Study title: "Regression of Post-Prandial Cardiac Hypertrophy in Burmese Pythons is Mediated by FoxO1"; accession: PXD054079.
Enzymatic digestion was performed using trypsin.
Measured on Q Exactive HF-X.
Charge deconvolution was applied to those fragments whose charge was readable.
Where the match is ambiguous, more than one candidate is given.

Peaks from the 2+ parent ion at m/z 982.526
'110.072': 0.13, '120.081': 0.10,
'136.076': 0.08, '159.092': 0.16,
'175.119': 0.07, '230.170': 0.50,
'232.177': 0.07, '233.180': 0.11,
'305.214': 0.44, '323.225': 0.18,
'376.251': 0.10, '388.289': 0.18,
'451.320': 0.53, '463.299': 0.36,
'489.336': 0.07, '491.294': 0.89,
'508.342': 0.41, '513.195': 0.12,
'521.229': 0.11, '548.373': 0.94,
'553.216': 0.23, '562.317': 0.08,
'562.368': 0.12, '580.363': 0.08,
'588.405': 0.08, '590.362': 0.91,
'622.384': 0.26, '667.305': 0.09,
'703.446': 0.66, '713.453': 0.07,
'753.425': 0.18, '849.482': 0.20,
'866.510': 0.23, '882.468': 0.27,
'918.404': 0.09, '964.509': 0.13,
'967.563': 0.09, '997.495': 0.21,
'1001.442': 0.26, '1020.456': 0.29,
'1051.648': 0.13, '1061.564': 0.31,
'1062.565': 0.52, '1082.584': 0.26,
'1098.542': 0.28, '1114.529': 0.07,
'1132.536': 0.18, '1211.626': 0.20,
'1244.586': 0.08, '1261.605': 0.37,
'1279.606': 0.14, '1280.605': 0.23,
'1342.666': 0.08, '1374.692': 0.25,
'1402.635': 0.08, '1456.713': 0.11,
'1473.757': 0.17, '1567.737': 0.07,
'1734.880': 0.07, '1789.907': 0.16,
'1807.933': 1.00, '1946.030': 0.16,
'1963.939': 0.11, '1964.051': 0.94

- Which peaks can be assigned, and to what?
  m/z 451.320: y(1)
m/z 508.342: y(2)
m/z 622.384: y(3)
m/z 753.425: y(4)
m/z 882.468: y(5)
m/z 997.495: y(6)
m/z 1098.542: y(7)
m/z 1261.605: y(8)
m/z 1374.692: y(9)
m/z 1473.757: y(10)
m/z 491.294: b(1)
m/z 590.362: b(2)
m/z 703.446: b(3)
m/z 866.510: b(4)
m/z 967.563: b(5)
m/z 1082.584: b(6)
m/z 1211.626: b(7)
m/z 1342.666: b(8)
m/z 1456.713: b(9)
m/z 1244.586: y(8)-NH3
m/z 463.299: a(1)
m/z 562.368: a(2)
m/z 1964.051: precursor
m/z 136.076: Imm-Y
m/z 159.092: Imm-W
m/z 305.214: whole tag

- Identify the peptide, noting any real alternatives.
  1) [TMTpro]-WVIYTDEMNGK[TMTpro], probability 0.99

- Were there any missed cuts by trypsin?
  Missed cleavages: none.

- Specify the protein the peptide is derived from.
  NADH dehydrogenase [ubiquinone] 1 alpha subcomplex subunit 12 (NDUFA12, A0A9F5MPC8), residues 62 to 72.

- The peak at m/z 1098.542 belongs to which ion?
  The peak at m/z 1098.542 is the ion y(7), which here means the last 7 residues (TDEMNGK), charge 1+.